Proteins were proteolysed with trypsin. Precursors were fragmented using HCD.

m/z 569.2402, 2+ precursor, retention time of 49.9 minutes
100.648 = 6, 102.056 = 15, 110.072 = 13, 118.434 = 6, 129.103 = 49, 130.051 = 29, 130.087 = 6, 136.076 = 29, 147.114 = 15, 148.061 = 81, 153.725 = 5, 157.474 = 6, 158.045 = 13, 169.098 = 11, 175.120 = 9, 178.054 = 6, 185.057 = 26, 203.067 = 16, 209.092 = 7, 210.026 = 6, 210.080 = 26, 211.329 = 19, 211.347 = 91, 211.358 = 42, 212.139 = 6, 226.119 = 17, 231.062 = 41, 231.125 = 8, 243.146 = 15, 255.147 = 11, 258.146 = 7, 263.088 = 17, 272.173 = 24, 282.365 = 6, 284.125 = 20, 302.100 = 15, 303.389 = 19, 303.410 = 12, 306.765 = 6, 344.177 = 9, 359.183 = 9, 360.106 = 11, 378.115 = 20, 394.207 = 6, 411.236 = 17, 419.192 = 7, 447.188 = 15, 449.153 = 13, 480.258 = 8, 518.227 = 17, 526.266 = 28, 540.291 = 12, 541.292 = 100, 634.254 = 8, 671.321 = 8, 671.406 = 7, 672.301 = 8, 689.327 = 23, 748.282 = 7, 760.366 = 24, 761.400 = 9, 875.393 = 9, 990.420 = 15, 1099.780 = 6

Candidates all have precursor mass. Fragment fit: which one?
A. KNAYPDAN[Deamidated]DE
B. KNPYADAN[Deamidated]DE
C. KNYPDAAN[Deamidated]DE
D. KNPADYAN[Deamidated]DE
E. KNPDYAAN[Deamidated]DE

KNPADYAN[Deamidated]DE, listed as D. Series b and y, matched ions: 9 for A, 9 for B, 9 for C, 11 for D and 9 for E.

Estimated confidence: 0.99
Fragment matches:
ion	m/z
Imm-E	102.056
y1-H2O	130.051
Imm-Y	136.076
y1	148.061
b2-NH3	226.119
b2	243.146
y2	263.088
internal-PAD	284.125
internal-AN[Deamidated]D	302.100
y3-H2O	360.106
y3	378.115
b4-NH3	394.207
b4	411.236
internal-PADY	447.188
y4	449.153
internal-PADYA	518.227
b5	526.266
b6-H2O	671.321
b6-NH3	672.301
b6	689.327
b7	760.366
b8	875.393
b9	990.420